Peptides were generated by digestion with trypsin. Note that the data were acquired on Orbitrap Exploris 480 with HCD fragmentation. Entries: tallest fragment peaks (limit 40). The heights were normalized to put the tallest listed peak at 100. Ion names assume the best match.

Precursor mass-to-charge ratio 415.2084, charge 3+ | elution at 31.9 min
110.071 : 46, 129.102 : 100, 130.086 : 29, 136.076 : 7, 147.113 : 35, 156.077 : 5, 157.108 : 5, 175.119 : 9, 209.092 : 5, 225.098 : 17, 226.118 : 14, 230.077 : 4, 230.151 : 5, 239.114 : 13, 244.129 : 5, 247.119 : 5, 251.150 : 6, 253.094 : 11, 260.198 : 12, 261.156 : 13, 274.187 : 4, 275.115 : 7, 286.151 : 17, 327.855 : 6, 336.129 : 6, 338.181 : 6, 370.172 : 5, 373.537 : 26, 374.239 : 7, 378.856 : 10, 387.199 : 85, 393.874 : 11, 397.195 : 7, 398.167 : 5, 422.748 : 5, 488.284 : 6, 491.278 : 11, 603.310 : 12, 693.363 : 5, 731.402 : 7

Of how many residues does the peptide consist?
The peptide has 10 residues.

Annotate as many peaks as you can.
ion	m/z
Imm-H	110.071
y1-H2O	129.102
y1-NH3	130.086
y1	147.113
y2-NH3	244.129
y2	261.156
y8^3	327.855
b3-CH4SO	336.129
y3	374.239
precursor-CH4SO^3	393.874
y7^2	422.748
y4	488.284
y8^2	491.278
y5	603.310
y6	731.402

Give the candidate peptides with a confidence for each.
#1 M(+15.99)DHLKDNLNK	secure, 99%